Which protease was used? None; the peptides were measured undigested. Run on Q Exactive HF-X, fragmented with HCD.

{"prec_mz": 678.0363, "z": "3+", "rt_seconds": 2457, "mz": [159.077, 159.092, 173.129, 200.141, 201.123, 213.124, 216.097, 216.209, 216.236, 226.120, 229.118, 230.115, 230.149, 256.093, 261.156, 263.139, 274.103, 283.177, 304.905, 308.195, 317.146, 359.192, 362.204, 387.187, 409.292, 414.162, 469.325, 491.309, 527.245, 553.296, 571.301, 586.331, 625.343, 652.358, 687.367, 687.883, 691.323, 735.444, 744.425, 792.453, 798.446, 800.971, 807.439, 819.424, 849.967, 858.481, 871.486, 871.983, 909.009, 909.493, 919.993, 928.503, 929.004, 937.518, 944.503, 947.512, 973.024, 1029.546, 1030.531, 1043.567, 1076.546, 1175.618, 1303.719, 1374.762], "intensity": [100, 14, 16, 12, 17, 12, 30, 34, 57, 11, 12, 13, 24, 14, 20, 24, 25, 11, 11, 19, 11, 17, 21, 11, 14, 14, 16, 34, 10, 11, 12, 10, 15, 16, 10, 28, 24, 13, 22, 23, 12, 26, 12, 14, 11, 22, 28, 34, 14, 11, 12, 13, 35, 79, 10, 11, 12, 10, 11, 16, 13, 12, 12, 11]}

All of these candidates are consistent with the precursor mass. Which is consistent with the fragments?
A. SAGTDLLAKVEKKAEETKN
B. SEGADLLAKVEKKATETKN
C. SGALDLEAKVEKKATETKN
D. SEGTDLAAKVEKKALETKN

A. Matched fragment ions of the b and y series: 20 for A, 4 for B, 5 for C and 4 for D.

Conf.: 99%
Identified fragments:
* 159.077 = b2
* 200.141 = AK internal
* 201.123 = DL-CO internal
* 216.097 = b3
* 229.118 = DL internal
* 230.115 = AGT internal
* 230.149 = TK internal
* 256.093 = GTD-H2O internal
* 261.156 = y2
* 274.103 = GTD internal
* 317.146 = b4
* 359.192 = ETK internal
* 362.204 = y3
* 387.187 = GTDL internal
* 414.162 = b5-H2O
* 527.245 = b6-H2O
* 625.343 = y17³⁺
* 652.358 = y11²⁺
* 687.883 = y12²⁺
* 691.323 = y6
* 744.425 = y13²⁺
* 792.453 = y14-NH3²⁺
* 800.971 = y14²⁺
* 819.424 = y7
* 849.967 = y15-NH3²⁺
* 858.481 = y15²⁺
* 909.009 = y16²⁺
* 928.503 = y17-H2O²⁺
* 929.004 = y17-NH3²⁺
* 937.518 = y17²⁺
* 947.512 = y8
* 973.024 = y18²⁺
* 1076.546 = y9
* 1175.618 = y10
* 1303.719 = y11
* 1374.762 = y12